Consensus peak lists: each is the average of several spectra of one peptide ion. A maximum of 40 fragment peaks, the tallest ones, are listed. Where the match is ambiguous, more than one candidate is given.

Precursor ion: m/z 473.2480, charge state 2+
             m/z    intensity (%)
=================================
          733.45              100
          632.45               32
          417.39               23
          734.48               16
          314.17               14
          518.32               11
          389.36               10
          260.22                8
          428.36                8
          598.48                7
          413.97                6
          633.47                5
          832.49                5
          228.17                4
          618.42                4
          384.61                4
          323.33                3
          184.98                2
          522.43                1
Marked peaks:
260.22 y2 +IK
389.36 y3 +E
518.32 y4 +E
632.45 y5 +N
733.45 y6 +T
832.49 y7 +V
314.17 b3 +[+42.0106]-AVT
428.36 b4 +N
633.47 y5+i
734.48 y6+i
ID: [+42.0106]-AVTNEEIK
Est. probability: 99%
Mods: acetylation on the N-terminus
Chemical formula: C40H68N10O16
Calculated monoisotopic mass: 944.4815 Da
Share of listed intensity explained: 79%
Backbone bonds with an ion: 6 of 7
Source protein: Myosin-A (MyoA, Q8IDR3)
Stretches of unproven order: I7-K8

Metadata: This sample is of Plasmodium falciparum origin. Fragmentation used: CID. MS2 resolution: low (0.5 m/z tolerance).